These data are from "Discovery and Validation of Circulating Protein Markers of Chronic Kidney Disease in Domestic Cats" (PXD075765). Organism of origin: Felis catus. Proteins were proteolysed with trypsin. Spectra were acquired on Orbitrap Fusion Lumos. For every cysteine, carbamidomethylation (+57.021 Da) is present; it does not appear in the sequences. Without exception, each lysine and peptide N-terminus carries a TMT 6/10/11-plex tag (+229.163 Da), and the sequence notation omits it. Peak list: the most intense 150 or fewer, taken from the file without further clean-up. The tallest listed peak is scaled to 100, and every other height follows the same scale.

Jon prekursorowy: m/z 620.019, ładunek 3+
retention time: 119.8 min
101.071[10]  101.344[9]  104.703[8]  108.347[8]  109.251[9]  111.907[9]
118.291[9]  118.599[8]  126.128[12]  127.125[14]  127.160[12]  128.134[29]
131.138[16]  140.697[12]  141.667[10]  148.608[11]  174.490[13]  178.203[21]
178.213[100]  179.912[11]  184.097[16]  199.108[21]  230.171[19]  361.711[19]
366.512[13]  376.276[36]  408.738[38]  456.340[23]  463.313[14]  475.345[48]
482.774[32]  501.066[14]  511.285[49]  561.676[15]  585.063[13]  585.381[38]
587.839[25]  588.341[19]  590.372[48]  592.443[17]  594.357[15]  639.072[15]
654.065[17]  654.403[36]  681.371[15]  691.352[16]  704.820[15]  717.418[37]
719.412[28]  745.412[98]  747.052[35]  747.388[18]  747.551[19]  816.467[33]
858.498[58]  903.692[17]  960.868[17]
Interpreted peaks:
y_1 376.276
y_2 475.345
y_3 590.372
y_4 719.412
y_5 816.467
y_5(2+) 408.738
b_2 456.340
b_3 585.381
b_4 745.412
b_5 858.498
a_4 717.418
intact tag 230.171
reporter ion 126.128
reporter ion 127.125
reporter ion 128.134
reporter ion 131.138
Peptide matches:
1. LLECLPSPEDVK (confidence 99%)
Cleavages seen: 9 of 11
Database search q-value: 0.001
From protein: Sushi domain-containing protein (GM2A, A0ABI7W880)
Residues: 159-170
Species: Felis catus
Observed mass: 1857.035 Da